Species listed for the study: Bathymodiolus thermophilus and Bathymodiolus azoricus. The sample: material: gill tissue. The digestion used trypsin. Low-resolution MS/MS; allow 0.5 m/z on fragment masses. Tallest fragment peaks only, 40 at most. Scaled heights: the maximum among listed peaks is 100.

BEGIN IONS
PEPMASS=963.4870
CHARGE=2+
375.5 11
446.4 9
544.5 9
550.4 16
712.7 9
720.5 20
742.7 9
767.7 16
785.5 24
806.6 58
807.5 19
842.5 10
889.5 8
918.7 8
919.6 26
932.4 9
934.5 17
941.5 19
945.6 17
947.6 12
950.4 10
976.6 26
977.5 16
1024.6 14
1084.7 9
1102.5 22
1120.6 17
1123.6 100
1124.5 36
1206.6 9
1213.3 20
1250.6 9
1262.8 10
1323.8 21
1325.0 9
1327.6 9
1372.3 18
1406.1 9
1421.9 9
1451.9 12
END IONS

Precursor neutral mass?
Using (m/z − 1.00728) × 2, the mass is 1924.959 Da.

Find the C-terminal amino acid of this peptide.
That is lysine (K).

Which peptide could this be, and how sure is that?
LTEMQTVFGINM[Oxidation]VAIDK 0.99

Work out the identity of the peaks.
1123.6 is y10, 806.6 is y7, 1124.5 is y10 isotope, 919.6 is y8, 976.6 is y9, 785.5 is b7-H2O, 1102.5 is b10-H2O, 1323.8 is y12, 807.5 is y7 isotope, 1120.6 is b10, 977.5 is y9 isotope, 1451.9 is y13, 375.5 is y3, 950.4 is b8, 932.4 is b8-H2O, 446.4 is y4

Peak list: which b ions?
b8 and b10.